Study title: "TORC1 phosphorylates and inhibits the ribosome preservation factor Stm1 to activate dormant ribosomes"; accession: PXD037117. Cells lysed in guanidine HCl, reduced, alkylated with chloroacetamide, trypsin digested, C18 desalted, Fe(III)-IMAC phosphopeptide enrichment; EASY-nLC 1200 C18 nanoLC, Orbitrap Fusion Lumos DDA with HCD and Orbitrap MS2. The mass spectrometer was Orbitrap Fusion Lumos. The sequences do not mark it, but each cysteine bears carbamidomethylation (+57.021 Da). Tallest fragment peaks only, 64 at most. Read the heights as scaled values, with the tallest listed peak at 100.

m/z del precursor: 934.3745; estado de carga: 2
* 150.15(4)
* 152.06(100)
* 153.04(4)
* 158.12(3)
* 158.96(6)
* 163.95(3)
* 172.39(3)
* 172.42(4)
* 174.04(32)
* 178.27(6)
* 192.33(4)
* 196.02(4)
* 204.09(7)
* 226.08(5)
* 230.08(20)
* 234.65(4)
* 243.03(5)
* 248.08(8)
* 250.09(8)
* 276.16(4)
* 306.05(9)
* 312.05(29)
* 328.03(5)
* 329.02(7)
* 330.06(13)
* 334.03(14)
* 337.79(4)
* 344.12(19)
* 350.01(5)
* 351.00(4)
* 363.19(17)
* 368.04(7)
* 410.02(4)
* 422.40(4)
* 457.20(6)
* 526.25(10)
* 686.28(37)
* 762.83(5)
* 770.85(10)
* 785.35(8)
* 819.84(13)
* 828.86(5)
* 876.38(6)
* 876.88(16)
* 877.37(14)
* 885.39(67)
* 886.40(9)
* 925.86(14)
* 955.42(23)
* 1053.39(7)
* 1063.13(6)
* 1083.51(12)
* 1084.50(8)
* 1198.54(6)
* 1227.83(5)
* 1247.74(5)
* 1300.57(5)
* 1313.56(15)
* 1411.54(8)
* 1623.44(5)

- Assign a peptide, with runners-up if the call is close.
  NDNLDDKS(+79.97)TVCYSEK
How sure: 0.95

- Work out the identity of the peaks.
  b2+ 230.08, y2+ 276.16, b3+ 344.12, y3+ 363.19, b4+ 457.20, y4+ 526.25, y5+ 686.28, y12++ 762.83, y13-H3PO4++ 770.85, y6+ 785.35, y13++ 819.84, prec-H3PO4++ 885.39, y7+ 886.40, prec-NH3++ 925.86, y8-H3PO4+ 955.42, y8+ 1053.39, y9-H3PO4+ 1083.51, b10-H3PO4+ 1084.50, y10-H3PO4+ 1198.54, y11-H3PO4+ 1313.56, y11+ 1411.54